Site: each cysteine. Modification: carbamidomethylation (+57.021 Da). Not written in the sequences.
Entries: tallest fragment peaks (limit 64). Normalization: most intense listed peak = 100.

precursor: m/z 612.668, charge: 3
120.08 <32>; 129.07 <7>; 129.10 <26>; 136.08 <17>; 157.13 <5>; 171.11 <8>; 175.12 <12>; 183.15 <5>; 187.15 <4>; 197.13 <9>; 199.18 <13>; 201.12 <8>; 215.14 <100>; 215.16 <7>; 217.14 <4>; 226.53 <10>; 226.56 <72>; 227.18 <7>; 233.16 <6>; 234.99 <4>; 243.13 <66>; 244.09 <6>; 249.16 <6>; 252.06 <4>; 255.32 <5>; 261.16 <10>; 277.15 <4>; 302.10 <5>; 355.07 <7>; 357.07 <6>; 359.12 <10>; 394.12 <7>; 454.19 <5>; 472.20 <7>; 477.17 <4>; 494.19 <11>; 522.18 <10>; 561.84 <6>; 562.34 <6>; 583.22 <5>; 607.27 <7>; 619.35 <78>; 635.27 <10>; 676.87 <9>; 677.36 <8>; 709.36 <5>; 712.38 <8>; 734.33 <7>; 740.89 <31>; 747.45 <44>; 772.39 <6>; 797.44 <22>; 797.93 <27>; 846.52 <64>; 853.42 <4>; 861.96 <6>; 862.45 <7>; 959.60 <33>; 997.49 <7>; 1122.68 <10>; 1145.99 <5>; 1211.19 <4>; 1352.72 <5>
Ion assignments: 175.12 [y_1 +R], 619.35 [y_5], 747.45 [y_6 +K], 846.52 [y_7 +V], 959.60 [y_8 +I], 561.84 [y_9++ +Y], 1352.72 [y_11 +DD], 676.87 [y_11++], 712.38 [y_12++ +A], 740.89 [y_13++ +G], 797.44 [y_14++ +L], 861.96 [y_15++ +E], 243.13 [b_2 +LE], 215.14 [a_2], 129.07 [int(GA)], 171.11 [int(LG)], 201.12 [int(SI)], 244.09 [int(GAD)], 249.16 [int(YI-CO)], 277.15 [int(YI)], 302.10 [int(ADD)], 359.12 [int(GADD)], 394.12 [int(DDY)], 120.08 [F immonium], 136.08 [Y immonium], 562.34 [y_9++ isotope], 862.45 [y_15++ isotope]
Putative peptide: LELGADDYIVKPFSIR
Conf.: very high, 99%
Modifications: none
Elemental formula: C85H134N20O25
Share of listed intensity explained: 64%
Species: Fervidobacterium changbaicum

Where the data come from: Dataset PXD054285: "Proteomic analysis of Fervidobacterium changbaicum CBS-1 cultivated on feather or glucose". Sample source (organism): Fervidobacterium changbaicum. Recorded for this sample: strain: CBS-1; genome: CP026721. Peptides were generated by digestion with trypsin. Instrument used: Orbitrap Exploris 480.